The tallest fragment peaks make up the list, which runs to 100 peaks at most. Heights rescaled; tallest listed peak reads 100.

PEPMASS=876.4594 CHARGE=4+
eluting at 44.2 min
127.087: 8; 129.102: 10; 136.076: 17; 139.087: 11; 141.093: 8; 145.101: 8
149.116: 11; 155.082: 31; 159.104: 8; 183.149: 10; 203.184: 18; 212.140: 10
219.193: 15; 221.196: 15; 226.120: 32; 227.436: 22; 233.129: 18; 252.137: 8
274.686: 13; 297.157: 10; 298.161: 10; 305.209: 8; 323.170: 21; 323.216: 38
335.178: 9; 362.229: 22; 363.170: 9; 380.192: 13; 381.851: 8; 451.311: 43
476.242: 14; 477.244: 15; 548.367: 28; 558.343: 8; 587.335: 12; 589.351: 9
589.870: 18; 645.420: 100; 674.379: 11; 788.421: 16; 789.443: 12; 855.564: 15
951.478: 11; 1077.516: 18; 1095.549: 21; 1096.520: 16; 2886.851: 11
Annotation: 451.311 -> y1 +K[iTRAQ8plex]; 548.367 -> y2 +P; 274.686 -> y2++; 645.420 -> y3 +P; 323.216 -> y3++; 855.564 -> y5 +PL; 589.351 -> y8++ +PPQ; 362.229 -> b1 +[iTRAQ8plex]-G; 587.335 -> b3 +PQ; 674.379 -> b4 +S; 788.421 -> b5 +N; 951.478 -> b6 +Y; 1095.549 -> b8 +GS; 1077.516 -> b8-H2O; 127.087 -> internal-PG-CO; 155.082 -> internal-PG; 323.170 -> internal-PPQ; 380.192 -> internal-QPGP; 477.244 -> internal-PGPPQ; 136.076 -> imm(Y); 305.209 -> cleaved tag
Plausible peptides:
1. [iTRAQ8plex]-GPQSNYGSPYPGAATFGSQPGPPQPLPPK[iTRAQ8plex] (confidence 90%)
Formula: C146[13C]14H240N40[15N]2O46
Explained intensity: 59%
Bonds covered: 11 of 28
Order taken from the database: P2-Q3, G7-S8, P9-G21, P22-Q24, P25-L26

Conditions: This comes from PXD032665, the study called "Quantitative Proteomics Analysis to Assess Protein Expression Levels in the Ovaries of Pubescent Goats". Sample origin: Capra hircus. Proteins were cut into peptides with trypsin. Acquisition instrument: Q Exactive HF.